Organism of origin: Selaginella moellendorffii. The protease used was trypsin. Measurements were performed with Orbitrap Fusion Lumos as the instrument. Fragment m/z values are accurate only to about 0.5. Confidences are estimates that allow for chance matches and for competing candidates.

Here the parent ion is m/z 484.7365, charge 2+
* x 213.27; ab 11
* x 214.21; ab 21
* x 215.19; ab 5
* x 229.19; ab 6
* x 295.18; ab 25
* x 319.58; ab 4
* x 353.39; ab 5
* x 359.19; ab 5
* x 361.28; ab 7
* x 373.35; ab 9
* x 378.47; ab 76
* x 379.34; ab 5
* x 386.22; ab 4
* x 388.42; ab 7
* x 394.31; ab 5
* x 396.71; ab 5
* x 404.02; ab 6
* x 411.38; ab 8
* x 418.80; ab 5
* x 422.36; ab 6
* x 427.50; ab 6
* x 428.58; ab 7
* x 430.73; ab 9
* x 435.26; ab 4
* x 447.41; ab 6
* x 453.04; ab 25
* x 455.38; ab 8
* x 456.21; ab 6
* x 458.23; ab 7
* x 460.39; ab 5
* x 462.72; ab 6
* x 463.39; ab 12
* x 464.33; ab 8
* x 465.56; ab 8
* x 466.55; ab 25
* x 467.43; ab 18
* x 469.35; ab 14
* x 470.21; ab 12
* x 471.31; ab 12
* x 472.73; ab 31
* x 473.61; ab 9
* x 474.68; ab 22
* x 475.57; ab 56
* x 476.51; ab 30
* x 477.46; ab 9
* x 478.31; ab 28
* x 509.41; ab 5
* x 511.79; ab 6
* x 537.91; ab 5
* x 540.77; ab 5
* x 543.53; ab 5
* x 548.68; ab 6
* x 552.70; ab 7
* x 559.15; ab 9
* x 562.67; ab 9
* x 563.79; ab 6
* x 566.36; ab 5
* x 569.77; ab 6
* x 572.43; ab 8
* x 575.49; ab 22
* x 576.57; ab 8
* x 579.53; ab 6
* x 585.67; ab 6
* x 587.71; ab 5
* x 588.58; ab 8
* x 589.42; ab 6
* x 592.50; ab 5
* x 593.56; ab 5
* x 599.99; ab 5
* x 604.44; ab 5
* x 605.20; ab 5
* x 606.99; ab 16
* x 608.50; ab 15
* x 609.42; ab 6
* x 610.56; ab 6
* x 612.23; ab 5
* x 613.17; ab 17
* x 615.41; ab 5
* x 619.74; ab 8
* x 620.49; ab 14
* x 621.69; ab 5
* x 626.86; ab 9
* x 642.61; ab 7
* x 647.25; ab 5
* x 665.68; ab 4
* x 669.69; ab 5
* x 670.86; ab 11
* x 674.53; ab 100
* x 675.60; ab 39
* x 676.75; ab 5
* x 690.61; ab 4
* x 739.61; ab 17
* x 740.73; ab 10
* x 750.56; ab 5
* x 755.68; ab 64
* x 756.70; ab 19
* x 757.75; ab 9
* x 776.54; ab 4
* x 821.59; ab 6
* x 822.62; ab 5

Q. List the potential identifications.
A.
  FM(+15.99)VDVWR | 95%

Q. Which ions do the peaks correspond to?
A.
mz,ion
295.18,b2
361.28,y2
394.31,b3
460.39,y3
475.57,prec-18^2+
509.41,b4
575.49,y4
576.57,y4 13C
608.50,b5
609.42,b5 13C
674.53,y5
675.60,y5 13C
776.54,b6-18
821.59,y6

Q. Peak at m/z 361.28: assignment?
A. What appears at m/z 361.28 is y2, namely the last 2 residues (WR), charge 1+.

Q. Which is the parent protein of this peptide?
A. Glycosyltransferase (SELMODRAFT_154272, D8SCL2), residues 381 to 387 (not unique: other genes encoding it, 2).

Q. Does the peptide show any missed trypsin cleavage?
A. None were missed.